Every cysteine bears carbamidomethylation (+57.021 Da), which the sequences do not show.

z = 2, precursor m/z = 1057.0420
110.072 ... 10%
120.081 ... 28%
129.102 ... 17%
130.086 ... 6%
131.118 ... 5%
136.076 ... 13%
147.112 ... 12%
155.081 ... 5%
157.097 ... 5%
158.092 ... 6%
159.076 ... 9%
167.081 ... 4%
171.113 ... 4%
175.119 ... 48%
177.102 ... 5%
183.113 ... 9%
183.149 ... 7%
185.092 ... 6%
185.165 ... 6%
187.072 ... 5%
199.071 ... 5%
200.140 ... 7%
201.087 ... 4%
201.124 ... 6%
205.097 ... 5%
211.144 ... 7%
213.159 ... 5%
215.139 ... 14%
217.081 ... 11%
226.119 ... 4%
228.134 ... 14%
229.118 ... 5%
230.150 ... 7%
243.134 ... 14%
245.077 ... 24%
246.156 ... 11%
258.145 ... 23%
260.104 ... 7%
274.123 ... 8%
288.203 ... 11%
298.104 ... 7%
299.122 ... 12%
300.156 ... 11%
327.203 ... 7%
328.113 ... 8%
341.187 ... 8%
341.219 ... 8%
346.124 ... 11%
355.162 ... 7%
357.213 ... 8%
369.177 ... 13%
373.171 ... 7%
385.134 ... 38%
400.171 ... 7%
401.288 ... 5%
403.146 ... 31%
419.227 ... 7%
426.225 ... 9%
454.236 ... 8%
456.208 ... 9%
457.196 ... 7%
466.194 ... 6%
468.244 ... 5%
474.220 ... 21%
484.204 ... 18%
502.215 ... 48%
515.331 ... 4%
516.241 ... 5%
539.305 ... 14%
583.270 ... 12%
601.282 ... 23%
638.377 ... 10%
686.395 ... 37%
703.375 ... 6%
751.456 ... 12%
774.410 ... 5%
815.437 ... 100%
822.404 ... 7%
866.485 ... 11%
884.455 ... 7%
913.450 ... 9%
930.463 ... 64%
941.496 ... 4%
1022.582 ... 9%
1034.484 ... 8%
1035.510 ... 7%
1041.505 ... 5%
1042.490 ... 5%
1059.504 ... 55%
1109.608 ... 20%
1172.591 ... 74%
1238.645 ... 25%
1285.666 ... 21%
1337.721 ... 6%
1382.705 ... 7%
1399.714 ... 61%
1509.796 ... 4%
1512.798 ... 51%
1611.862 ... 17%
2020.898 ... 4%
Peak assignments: {"175.119": "y1", "288.203": "y2", "401.288": "y3", "515.331": "y4", "686.395": "y6", "815.437": "y7", "930.463": "y8", "1059.504": "y9", "1172.591": "y10", "1285.666": "y11", "1399.714": "y12", "1512.798": "y13", "1611.862": "y14", "245.077": "b2", "346.124": "b3", "403.146": "b4", "502.215": "b5", "601.282": "b6", "941.496": "b9", "158.092": "y1-NH3", "1041.505": "y9-H2O", "328.113": "b3-H2O", "385.134": "b4-H2O", "484.204": "b5-H2O", "583.270": "b6-H2O", "217.081": "a2", "474.220": "a5", "129.102": "int GV-CO", "157.097": "int GV", "159.076": "int TG", "185.165": "int VI-CO", "187.072": "int EG", "200.140": "int IN-CO", "213.159": "int VI", "215.139": "int IE-CO", "228.134": "int IN", "243.134": "int IE", "258.145": "int TGV", "327.203": "int VIN", "341.219": "int INI", "357.213": "int TGVV"}
Leading candidate: DETGVVINIIEN(deam)EGNNIIR
Certainty: 99%
Monoisotopic mass: 2112.0699 Da
Precursor error: -0.2 ppm
Matched intensity: 66%
Bond coverage: 16 of 18
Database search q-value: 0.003
Precursor neutral mass: 2112.069 Da

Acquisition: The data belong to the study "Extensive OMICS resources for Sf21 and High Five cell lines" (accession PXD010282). Species listed for the study: Spodoptera frugiperda and Trichoplusia ni. The sample: strain: Sf21; material: cells; extract: tryptic peptides, high pH reversed-phase prefractionated; method: MaxQuant Andromeda peak list, HCD FTMS. Digestion protease: trypsin. The peak lists were processed by MaxQuant, which moves fragments of known charge to their 1+ m/z.